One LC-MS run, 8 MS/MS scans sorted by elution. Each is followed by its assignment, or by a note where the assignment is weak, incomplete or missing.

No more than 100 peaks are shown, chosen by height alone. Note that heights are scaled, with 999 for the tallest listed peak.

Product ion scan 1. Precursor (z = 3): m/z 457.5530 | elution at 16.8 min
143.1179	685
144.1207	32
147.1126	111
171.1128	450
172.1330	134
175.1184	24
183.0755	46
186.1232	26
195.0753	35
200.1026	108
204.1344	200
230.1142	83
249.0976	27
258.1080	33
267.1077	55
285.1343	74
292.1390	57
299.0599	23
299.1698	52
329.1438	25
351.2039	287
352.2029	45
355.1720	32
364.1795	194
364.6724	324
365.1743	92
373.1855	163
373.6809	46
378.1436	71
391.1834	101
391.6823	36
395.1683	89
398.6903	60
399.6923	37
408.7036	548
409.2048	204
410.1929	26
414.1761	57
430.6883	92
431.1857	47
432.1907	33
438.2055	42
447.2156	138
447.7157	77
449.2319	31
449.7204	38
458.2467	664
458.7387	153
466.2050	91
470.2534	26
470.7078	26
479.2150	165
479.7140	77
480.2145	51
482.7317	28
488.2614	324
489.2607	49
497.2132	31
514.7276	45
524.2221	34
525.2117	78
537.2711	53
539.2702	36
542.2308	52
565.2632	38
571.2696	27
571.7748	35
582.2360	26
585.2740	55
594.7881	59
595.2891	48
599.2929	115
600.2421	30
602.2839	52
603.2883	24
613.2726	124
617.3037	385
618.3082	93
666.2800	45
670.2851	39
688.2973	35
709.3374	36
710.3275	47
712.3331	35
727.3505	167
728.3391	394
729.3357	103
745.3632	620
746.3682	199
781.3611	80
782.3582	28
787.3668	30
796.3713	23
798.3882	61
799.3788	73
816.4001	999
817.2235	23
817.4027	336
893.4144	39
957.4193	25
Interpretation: TQLAPH[Carbamidomethyl]SEQM[Oxidation]R (confidence 40%); something unlisted (confidence 60%)
What each peak is: 175.1184 y1 | 230.1142 b2 | 398.6903 y6-CH4SO²⁺ | 430.6883 y6²⁺ | 431.1857 y6²⁺ iso1 | 447.2156 y7-CH4SO²⁺ | 447.7157 y7-CH4SO²⁺ iso1 | 470.7078 y7-NH3²⁺ | 479.2150 y7²⁺ | 479.7140 y7²⁺ iso1 | 480.2145 y7²⁺ iso2 | 482.7317 y8-CH4SO²⁺ | 514.7276 y8²⁺ | 539.2702 y9-CH4SO²⁺ | 571.2696 y9²⁺ | 571.7748 y9²⁺ iso1 | 602.2839 y5-CH4SO | 603.2883 y5-CH4SO iso1 | 666.2800 y5 | 796.3713 y6-CH4SO | 893.4144 y7-CH4SO | 957.4193 y7

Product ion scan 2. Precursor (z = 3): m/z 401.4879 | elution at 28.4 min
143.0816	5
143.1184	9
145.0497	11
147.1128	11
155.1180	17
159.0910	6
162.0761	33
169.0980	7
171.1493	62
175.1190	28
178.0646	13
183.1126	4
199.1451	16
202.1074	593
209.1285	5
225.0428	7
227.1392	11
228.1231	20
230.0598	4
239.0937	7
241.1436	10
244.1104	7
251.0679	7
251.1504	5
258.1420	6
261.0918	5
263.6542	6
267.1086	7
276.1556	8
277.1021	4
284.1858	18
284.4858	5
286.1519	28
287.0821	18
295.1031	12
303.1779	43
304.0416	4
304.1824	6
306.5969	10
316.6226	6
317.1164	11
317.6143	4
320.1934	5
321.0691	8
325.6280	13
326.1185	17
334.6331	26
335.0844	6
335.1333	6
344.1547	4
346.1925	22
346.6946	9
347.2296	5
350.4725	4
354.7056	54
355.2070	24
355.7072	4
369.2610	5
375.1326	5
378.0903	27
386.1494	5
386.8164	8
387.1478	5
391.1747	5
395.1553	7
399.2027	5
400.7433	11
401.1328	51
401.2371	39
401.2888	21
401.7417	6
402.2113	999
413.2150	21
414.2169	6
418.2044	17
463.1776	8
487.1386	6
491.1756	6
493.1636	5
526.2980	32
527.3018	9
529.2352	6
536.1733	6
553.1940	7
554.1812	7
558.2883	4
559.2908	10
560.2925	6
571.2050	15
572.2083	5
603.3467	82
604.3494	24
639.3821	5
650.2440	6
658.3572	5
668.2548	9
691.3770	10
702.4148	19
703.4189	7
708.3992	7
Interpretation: C[Carbamidomethyl]C[Carbamidomethyl]TLPEDQR plus an aluminium ion in place of three protons (+23.958 Da), site not determined (confidence 40%); something unlisted (confidence 60%)
What each peak is: 175.1190 y1 | 277.1021 y4-H2O²⁺ | 286.1519 y2-NH3 | 303.1779 y2 | 304.1824 y2 iso1 | 321.0691 b2 | 325.6280 y5-H2O²⁺ | 326.1185 y5-NH3²⁺ | 334.6331 y5²⁺ | 335.1333 y5²⁺ iso1 | 391.1747 y6²⁺ | 418.2044 y3 | 553.1940 y4-H2O | 554.1812 y4-NH3 | 571.2050 y4 | 572.2083 y4 iso1 | 650.2440 y5-H2O | 668.2548 y5

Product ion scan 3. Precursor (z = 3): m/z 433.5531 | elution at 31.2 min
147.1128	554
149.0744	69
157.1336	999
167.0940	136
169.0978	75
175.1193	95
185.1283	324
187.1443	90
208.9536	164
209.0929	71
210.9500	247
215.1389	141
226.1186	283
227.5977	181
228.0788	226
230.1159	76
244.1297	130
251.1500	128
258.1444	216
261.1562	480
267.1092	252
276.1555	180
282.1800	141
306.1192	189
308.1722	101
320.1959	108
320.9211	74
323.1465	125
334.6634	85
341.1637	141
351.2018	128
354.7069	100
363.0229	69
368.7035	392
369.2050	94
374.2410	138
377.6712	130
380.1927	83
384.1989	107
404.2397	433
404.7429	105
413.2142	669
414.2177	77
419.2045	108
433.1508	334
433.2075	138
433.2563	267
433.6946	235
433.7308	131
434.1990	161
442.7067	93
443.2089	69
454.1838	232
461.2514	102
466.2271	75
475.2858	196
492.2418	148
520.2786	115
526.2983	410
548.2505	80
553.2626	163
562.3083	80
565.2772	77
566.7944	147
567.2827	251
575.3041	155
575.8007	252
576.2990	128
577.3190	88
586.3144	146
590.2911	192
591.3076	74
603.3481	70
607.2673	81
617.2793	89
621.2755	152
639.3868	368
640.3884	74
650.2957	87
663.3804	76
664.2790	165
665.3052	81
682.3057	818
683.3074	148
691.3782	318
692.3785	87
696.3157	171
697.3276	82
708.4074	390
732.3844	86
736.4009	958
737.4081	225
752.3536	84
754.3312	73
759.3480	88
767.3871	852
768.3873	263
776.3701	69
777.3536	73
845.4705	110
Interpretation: MQH[Carbamidomethyl]LEQTLNK (confidence 35%); something unlisted (confidence 65%)
What each peak is: 147.1128 y1 | 227.5977 b3²⁺ | 244.1297 y2-NH3 | 261.1562 y2 | 374.2410 y3 | 454.1838 b3 | 475.2858 y4 | 520.2786 y8²⁺ | 575.3041 y9-H2O²⁺ | 575.8007 y9-NH3²⁺ | 576.2990 y9-NH3²⁺ iso1 | 586.3144 y5-NH3 | 603.3481 y5 | 696.3157 b5 | 732.3844 y6 | 845.4705 y7

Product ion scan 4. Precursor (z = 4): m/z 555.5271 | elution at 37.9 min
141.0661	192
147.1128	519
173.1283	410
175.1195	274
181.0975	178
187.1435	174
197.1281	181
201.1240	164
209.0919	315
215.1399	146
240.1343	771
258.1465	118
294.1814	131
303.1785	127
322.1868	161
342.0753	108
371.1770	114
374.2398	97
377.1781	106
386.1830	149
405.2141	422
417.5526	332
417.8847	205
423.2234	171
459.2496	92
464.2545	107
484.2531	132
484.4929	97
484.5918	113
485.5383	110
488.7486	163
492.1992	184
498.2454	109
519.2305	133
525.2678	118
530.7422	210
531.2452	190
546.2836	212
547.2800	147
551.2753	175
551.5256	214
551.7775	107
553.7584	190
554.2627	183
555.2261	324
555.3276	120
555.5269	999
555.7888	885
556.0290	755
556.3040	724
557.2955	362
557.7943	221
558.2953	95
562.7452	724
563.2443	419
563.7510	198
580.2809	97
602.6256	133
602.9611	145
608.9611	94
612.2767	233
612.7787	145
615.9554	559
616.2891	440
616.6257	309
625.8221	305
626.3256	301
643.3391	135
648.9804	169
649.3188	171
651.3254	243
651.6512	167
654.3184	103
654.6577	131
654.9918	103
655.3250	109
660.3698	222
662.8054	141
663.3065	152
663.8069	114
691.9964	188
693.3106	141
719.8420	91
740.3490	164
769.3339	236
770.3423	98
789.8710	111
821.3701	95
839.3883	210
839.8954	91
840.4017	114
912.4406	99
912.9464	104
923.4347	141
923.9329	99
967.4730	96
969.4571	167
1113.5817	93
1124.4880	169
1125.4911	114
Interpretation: D[Dehydrated]AVKEEDSLHWQRPGDVQK (confidence 65%); DAVKE[Dehydrated]EDSLHWQRPGDVQK (confidence 10%); DAVKEE[Dehydrated]DSLHWQRPGDVQK (confidence 5%); something unlisted (confidence 20%)
Positional isomers that this scan does not fully resolve.
Protein match: Pregnancy zone protein (Pzp, Q61838)
What each peak is under the best match: 141.0661 a2 | 147.1128 y1 | 240.1343 a3 | 258.1465 y2-NH3 | 374.2398 y3 | 417.5526 y10³⁺ | 417.8847 y10³⁺ iso1 | 464.2545 y8²⁺ | 484.2531 y12³⁺ | 484.5918 y12³⁺ iso1 | 488.7486 y16⁴⁺ | 525.2678 b5 | 546.2836 y5 | 551.2753 precursor-NH3⁴⁺ | 551.5256 precursor-NH3⁴⁺ iso1 | 551.7775 precursor-NH3⁴⁺ iso2 | 553.7584 b10²⁺ | 554.2627 b10²⁺ iso1 | 555.5269 precursor⁴⁺ | 557.2955 y9²⁺ | 557.7943 y9²⁺ iso1 | 558.2953 y9²⁺ iso2 | 615.9554 b16³⁺ | 616.2891 b16³⁺ iso1 | 616.6257 b16³⁺ iso2 | 625.8221 y10²⁺ | 626.3256 y10²⁺ iso1 | 643.3391 y6 | 648.9804 b17³⁺ | 649.3188 b17³⁺ iso1 | 651.3254 y16³⁺ | 654.3184 b6 | 769.3339 b7 | 770.3423 b7 iso1 | 912.4406 y15²⁺ | 912.9464 y15²⁺ iso1 | 923.4347 b16²⁺ | 923.9329 b16²⁺ iso1 | 967.4730 y16-H2O²⁺ | 969.4571 b9 | 1113.5817 y9

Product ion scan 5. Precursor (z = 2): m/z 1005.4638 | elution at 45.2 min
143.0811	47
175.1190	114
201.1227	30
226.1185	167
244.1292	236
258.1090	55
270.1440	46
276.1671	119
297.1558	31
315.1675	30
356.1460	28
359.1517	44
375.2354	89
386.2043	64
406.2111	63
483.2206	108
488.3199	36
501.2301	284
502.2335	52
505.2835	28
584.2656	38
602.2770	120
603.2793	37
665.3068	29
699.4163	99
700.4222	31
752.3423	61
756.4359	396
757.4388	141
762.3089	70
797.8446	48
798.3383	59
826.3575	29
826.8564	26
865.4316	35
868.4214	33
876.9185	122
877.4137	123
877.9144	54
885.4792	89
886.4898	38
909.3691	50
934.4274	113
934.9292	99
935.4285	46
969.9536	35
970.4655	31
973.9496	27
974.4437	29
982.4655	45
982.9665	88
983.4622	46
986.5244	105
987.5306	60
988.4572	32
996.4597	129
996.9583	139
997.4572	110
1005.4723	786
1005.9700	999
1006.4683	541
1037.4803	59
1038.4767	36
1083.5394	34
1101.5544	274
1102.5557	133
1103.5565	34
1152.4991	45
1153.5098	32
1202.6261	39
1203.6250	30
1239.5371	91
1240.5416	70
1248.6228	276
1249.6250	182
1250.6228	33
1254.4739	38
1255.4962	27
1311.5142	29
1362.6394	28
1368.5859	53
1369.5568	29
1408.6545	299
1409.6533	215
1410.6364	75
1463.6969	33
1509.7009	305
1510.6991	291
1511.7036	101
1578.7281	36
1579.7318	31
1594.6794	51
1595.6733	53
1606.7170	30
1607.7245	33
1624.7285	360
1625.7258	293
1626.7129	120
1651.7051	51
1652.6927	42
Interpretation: AADKDTC[Carbamidomethyl]FS[Formyl]TEGPNLVTR (confidence 85%); something unlisted (confidence 15%)
Share of listed intensity explained: 81%; Protein match: Albumin (Alb, P07724); Stretches of unproven order: P13-N14
What each peak is: 143.0811 b2 | 175.1190 y1 | 201.1227 internal-VT | 244.1292 internal-DK | 258.1090 b3 | 276.1671 y2 | 315.1675 internal-ADK | 375.2354 y3 | 386.2043 b4 | 483.2206 b5-H2O | 488.3199 y4 | 501.2301 b5 | 502.2335 b5 iso1 | 584.2656 b6-H2O | 602.2770 b6 | 603.2793 b6 iso1 | 699.4163 y6 | 700.4222 y6 iso1 | 756.4359 y7 | 757.4388 y7 iso1 | 762.3089 b7 | 876.9185 y15²⁺ | 877.4137 y15²⁺ iso1 | 877.9144 y15²⁺ iso2 | 885.4792 y8 | 886.4898 y8 iso1 | 909.3691 b8 | 934.4274 y16²⁺ | 934.9292 y16²⁺ iso1 | 935.4285 y16²⁺ iso2 | 969.9536 y17²⁺ | 986.5244 y9 | 987.5306 y9 iso1 | 996.4597 precursor-H2O²⁺ | 996.9583 precursor-H2O²⁺ iso1 | 997.4572 precursor-H2O²⁺ iso2 | 1005.4723 precursor²⁺ | 1005.9700 precursor²⁺ iso1 | 1006.4683 precursor²⁺ iso2 | 1083.5394 y10-H2O | 1101.5544 y10 | 1102.5557 y10 iso1 | 1103.5565 y10 iso2 | 1248.6228 y11 | 1249.6250 y11 iso1 | 1250.6228 y11 iso2 | 1311.5142 b12 | 1408.6545 y12 | 1409.6533 y12 iso1 | 1509.7009 y13 | 1510.6991 y13 iso1 | 1511.7036 y13 iso2 | 1606.7170 y14-H2O | 1607.7245 y14-H2O iso1 | 1624.7285 y14 | 1625.7258 y14 iso1

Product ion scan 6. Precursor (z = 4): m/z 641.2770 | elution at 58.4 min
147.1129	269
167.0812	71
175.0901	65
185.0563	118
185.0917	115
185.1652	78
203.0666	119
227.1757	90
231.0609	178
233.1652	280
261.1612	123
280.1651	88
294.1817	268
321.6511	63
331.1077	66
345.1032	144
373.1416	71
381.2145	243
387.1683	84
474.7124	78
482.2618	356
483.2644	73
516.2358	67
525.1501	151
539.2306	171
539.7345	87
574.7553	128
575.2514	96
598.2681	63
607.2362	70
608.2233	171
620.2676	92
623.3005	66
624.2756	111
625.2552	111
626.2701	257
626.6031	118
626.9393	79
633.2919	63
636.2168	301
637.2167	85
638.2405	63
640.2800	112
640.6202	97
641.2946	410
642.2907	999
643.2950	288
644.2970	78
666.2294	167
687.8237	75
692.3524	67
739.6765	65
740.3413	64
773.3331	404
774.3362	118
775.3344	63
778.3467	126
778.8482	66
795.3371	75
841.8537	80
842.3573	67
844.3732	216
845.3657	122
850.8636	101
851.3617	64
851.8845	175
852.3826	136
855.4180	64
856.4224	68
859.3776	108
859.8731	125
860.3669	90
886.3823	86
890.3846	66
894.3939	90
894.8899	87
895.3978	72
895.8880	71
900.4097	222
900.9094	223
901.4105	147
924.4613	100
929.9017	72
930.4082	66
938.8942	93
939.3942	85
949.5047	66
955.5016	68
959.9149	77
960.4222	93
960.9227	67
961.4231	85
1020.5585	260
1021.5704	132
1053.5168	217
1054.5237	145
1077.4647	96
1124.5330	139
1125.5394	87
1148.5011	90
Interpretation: none found

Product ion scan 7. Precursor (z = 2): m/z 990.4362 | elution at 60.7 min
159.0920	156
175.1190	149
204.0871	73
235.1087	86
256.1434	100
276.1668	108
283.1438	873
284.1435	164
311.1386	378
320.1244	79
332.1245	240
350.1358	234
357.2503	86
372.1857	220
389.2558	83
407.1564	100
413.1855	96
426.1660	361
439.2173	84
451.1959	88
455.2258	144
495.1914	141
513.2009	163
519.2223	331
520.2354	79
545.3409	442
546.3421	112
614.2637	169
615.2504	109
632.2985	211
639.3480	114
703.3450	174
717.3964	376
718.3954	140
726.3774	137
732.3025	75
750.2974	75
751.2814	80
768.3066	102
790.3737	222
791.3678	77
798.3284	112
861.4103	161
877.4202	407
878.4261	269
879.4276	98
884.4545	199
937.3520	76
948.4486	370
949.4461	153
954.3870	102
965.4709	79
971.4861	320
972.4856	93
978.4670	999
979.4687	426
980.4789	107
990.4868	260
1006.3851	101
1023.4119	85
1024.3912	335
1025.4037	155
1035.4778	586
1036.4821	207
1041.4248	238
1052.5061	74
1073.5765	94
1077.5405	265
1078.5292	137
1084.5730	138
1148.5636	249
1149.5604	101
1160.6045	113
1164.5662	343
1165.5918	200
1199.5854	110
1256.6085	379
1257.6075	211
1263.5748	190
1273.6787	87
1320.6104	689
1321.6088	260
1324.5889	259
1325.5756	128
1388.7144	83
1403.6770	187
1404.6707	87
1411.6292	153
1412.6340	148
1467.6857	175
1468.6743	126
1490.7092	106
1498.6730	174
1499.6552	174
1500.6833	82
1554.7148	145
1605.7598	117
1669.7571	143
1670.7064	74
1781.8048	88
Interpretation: none found

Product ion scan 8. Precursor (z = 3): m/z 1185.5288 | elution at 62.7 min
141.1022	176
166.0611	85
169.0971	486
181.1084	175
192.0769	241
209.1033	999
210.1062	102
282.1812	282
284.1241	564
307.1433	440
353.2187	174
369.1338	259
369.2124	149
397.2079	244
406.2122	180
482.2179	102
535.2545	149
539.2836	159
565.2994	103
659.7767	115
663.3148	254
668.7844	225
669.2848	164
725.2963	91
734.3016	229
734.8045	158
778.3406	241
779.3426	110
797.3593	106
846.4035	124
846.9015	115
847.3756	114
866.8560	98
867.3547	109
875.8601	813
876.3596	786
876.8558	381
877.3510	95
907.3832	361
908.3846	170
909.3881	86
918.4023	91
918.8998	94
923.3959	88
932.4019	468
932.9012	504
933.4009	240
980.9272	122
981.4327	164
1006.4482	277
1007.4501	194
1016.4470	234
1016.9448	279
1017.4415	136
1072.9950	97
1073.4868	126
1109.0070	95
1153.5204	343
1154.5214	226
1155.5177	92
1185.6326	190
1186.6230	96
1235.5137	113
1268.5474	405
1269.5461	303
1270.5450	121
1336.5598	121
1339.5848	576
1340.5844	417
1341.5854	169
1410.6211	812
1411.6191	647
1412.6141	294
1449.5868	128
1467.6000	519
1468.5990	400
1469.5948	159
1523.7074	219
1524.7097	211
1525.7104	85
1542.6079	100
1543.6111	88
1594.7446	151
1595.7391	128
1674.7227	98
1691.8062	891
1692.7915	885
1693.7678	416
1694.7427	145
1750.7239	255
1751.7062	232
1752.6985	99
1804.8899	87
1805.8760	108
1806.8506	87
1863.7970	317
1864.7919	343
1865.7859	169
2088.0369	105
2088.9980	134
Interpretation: AHC[Carbamidomethyl]LSEVEH[Carbamidomethyl]DTMPADLPAIAADFVEDQEVC[Carbamidomethyl]K (confidence 70%); something unlisted (confidence 30%)
What each peak is: 141.1022 internal-PA-CO | 169.0971 internal-PA | 181.1084 a2 | 209.1033 b2 | 210.1062 b2 iso1 | 282.1812 internal-LPA | 284.1241 internal-PAD | 307.1433 y2 | 353.2187 internal-PAIA | 369.1338 b3 | 397.2079 internal-PADL | 406.2122 y3 | 482.2179 b4 | 535.2545 y4 | 539.2836 internal-PAIAAD | 565.2994 internal-PADLPA | 659.7767 b11-H2O²⁺ | 663.3148 y5 | 668.7844 b11²⁺ | 669.2848 b11²⁺ iso1 | 725.2963 b12-H2O²⁺ | 734.3016 b12²⁺ | 734.8045 b12²⁺ iso1 | 778.3406 y6 | 779.3426 y6 iso1 | 797.3593 b7 | 846.4035 y15²⁺ | 846.9015 y15²⁺ iso1 | 866.8560 b15-H2O²⁺ | 867.3547 b15-H2O²⁺ iso1 | 875.8601 b15²⁺ | 876.3596 b15²⁺ iso1 | 876.8558 b15²⁺ iso2 | 877.3510 b15²⁺ iso3 | 907.3832 y7 | 908.3846 y7 iso1 | 909.3881 y7 iso2 | 923.3959 b16-H2O²⁺ | 932.4019 b16²⁺ | 932.9012 b16²⁺ iso1 | 933.4009 b16²⁺ iso2 | 980.9272 b17²⁺ | 981.4327 b17²⁺ iso1 | 1006.4482 y8 | 1007.4501 y8 iso1 | 1016.4470 b18²⁺ | 1016.9448 b18²⁺ iso1 | 1017.4415 b18²⁺ iso2 | 1072.9950 b19²⁺ | 1153.5204 y9 | 1154.5214 y9 iso1 | 1155.5177 y9 iso2 | 1235.5137 b10 | 1268.5474 y10 | 1269.5461 y10 iso1 | 1270.5450 y10 iso2 | 1336.5598 b11 | 1339.5848 y11 | 1340.5844 y11 iso1 | 1341.5854 y11 iso2 | 1410.6211 y12 | 1411.6191 y12 iso1 | 1412.6141 y12 iso2 | 1449.5868 b12-H2O | 1467.6000 b12 | 1468.5990 b12 iso1 | 1469.5948 b12 iso2 | 1523.7074 y13 | 1524.7097 y13 iso1 | 1525.7104 y13 iso2 | 1594.7446 y14 | 1595.7391 y14 iso1 | 1691.8062 y15 | 1750.7239 b15 | 1804.8899 y16 | 1863.7970 b16 | 1864.7919 b16 iso1 | 1865.7859 b16 iso2

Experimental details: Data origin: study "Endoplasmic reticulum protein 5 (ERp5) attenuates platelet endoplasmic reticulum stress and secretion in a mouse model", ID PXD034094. Species: Mus musculus. Digest: trypsin. Run on Q Exactive HF, fragmented with HCD.